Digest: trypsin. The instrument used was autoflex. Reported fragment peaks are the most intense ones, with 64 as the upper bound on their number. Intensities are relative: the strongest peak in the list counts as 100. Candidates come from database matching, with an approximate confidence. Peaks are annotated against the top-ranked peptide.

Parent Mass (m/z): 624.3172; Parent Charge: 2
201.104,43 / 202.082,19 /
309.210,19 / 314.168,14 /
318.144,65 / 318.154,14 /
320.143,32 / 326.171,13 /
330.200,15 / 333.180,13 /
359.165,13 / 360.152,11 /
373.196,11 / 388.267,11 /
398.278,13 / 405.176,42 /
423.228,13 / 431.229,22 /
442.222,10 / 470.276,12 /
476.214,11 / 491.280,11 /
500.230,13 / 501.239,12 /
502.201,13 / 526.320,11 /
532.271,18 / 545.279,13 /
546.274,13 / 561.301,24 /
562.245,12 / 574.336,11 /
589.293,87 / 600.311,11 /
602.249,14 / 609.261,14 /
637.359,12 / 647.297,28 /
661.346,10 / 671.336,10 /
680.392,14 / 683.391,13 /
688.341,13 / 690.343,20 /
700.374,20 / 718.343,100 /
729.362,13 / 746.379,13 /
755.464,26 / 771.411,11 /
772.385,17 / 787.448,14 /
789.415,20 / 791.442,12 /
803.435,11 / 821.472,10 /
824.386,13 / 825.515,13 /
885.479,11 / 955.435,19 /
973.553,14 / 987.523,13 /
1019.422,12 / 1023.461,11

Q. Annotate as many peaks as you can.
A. y3 318.14 | y4 431.23 | b4 405.18 | b5 476.21 | b6 589.29 | b7 718.34 | b2-H2O 201.10 | a6 561.30 | a7 690.34 | internal ALE 314.17

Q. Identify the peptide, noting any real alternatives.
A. AFADALEVIPMA (prob. 99%)

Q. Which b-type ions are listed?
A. b4, b5, b6 and b7.

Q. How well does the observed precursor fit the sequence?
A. Since the calculated m/z is 624.3207, the error works out to -5.5 ppm.